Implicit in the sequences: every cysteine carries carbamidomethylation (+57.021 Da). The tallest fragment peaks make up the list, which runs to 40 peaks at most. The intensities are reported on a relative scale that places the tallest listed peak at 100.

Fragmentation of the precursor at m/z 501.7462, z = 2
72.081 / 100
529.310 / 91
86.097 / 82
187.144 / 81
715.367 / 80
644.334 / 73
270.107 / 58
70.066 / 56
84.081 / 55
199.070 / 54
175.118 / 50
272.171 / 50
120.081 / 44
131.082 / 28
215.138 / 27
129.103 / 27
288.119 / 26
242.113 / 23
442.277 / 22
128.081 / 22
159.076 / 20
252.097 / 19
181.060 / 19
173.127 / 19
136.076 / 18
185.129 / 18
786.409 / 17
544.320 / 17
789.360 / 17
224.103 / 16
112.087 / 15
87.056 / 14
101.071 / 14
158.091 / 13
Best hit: (ac)-SSAADSAVPR
Confidence: secure, 99%
Matched intensity: 59%
Bond coverage: 7 of 9
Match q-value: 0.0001
Protein: enoyl-[acyl-carrier-protein] reductase (CHLRE_01g035350v5, A0A2K3E708)
Position in protein: 2-11
Species: Chlamydomonas reinhardtii
Residues the ladder does not order: S1-S2, A7-V8
Ions assigned: imm. P 70.066; imm. V 72.081; imm. R-NH3 112.087; int. SA-CO 131.082; y1-NH3 158.091; int. SA 159.076; y1 175.118; b2-H2O 199.070; b3-H2O 270.107; y2 272.171; b3 288.119; y4 442.277; y5 529.310; y6 644.334; y7 715.367; y8 786.409

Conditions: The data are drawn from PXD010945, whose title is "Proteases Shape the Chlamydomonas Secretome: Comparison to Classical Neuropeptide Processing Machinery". In terms of species, the sample is from Chlamydomonas reinhardtii. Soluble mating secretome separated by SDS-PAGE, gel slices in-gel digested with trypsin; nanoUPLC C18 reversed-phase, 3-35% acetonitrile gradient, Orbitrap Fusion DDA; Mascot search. The protein sample was treated with trypsin for digestion. The instrument in this experiment was Orbitrap Fusion.